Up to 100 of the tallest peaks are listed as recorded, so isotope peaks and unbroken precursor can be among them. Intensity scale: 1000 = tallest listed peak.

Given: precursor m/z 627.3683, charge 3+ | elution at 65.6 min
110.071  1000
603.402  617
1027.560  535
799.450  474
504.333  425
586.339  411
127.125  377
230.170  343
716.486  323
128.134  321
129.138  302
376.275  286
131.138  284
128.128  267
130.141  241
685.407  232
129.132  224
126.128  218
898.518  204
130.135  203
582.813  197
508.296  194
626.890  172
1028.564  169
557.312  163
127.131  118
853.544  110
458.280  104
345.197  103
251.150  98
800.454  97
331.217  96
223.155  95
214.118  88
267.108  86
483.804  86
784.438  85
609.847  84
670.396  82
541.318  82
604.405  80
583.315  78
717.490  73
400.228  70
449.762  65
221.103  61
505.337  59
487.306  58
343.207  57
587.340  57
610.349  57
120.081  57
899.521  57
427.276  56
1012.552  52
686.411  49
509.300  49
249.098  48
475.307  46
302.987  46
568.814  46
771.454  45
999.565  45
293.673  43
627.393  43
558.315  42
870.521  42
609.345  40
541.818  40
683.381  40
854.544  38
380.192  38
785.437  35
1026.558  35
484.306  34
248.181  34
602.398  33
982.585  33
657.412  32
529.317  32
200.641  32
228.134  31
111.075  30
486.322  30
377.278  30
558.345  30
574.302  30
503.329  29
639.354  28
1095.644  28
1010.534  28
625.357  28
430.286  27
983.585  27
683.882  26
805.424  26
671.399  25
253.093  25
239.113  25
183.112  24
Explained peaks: 110.07: imm(H), 111.08: imm(H) isotope, 126.13: tag reporter, 127.13: tag reporter, 127.13: tag reporter, 128.13: tag reporter, 128.13: tag reporter, 129.13: tag reporter, 129.14: tag reporter, 130.14: tag reporter, 130.14: tag reporter, 131.14: tag reporter, 214.12: internal VN, 223.16: internal HL-CO, 228.13: internal QV, 230.17: whole tag, 239.11: internal EH-CO, 249.10: internal EH-H2O, 251.15: internal HL, 267.11: internal EH, 345.20: b1+, 376.28: y1+, 377.28: y1+ isotope, 380.19: internal EHL, 427.28: y5++, 430.29: a2+, 458.28: b2+, 486.32: y2-H2O+, 487.31: y2-NH3+, 504.33: y2+, 505.34: y2+ isotope, 558.35: a3+, 574.30: b8-NH3++, 582.81: b8++, 583.32: b8++ isotope, 586.34: b3+, 587.34: b3+ isotope, 603.40: y3+, 604.41: y3+ isotope, 639.35: b9++, 657.41: a4+, 685.41: b4+, 686.41: b4+ isotope, 716.49: y4+, 717.49: y4+ isotope, 771.45: a5+, 799.45: b5+, 800.45: b5+ isotope, 853.54: y5+, 854.54: y5+ isotope, 870.52: a6+, 898.52: b6+, 899.52: b6+ isotope, 982.59: y6+, 983.59: y6+ isotope, 999.57: a7+, 1010.53: b7-NH3+, 1027.56: b7+, 1028.56: b7+ isotope
Possible sequences:
1) [+229.1629]-DLQVNVEHLVQK[+229.1629] (prob. 99%)
PTMs: a TMT 6/10/11-plex tag on the N-terminus and a TMT 6/10/11-plex tag on K12; Chemical formula: C78[13C]8H144N20[15N]2O24; Calculated mass: 1879.0933 Da; Mass error: -5.4 ppm; Matched intensity: 81%; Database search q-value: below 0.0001; Protein match: ATP-dependent 6-phosphofructokinase, muscle type (PFKM, Q867C9); Protein positions: 604-615; Species: Equus caballus

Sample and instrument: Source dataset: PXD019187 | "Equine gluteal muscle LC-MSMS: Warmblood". The biological source of the sample is Equus caballus. Conditions of this sample: strain: Warmblood; material: gluteus medius muscle; mixed groups: myofibrillar myopathy and control horses in one TMT10 set; extract: RIPA buffer protein extract, tryptic peptides. Proteolytic enzyme: trypsin. Analysis was carried out on Q Exactive HF.